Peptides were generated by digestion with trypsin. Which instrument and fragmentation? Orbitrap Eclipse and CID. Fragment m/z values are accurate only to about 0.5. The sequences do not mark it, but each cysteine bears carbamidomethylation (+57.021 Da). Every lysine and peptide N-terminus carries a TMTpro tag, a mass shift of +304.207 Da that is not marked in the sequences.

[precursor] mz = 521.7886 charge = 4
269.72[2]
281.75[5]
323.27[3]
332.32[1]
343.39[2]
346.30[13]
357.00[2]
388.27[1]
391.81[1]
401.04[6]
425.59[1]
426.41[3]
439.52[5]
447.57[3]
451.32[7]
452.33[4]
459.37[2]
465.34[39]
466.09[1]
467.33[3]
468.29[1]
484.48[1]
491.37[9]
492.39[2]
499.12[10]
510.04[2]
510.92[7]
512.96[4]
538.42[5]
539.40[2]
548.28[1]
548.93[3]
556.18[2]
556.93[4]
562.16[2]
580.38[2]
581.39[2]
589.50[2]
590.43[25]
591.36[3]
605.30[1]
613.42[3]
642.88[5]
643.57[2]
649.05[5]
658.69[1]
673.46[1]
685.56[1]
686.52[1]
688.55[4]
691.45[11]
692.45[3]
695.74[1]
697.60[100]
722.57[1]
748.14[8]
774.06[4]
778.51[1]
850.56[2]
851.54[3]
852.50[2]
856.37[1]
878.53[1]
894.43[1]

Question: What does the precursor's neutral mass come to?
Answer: Mass (neutral) 2083.125 Da, computed as (m/z − 1.00728) × 4.

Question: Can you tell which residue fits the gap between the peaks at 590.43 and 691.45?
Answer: Peak-to-peak difference 101.02; matches threonine (T), residue mass 101.05.

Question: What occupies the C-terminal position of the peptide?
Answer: Residue: arginine (R).

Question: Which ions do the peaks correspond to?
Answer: b3^2+ = 346.30, y12^3+ = 465.34, b1 = 491.37, b1 isotope = 492.39, y13^3+ = 499.12, y4 = 538.42, y4 isotope = 539.40, b2 = 590.43, b2 isotope = 591.36, y10^2+ = 613.42, b9^2+ = 642.88, y11^2+ = 649.05, b3 = 691.45, b3 isotope = 692.45, y12^2+ = 697.60, y13^2+ = 748.14, b11^2+ = 774.06

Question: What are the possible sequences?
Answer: WVTPAGRPDFDHLLR, near certain, 99%

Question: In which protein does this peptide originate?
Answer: 2-oxoglutarate and iron-dependent oxygenase JMJD4 (JMJD4, Q9H9V9), residues 71 to 85.

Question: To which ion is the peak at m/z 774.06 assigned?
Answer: That's b11^2+ at m/z 774.06, in other words the first 11 residues (WVTPAGRPDFD), charge 2+.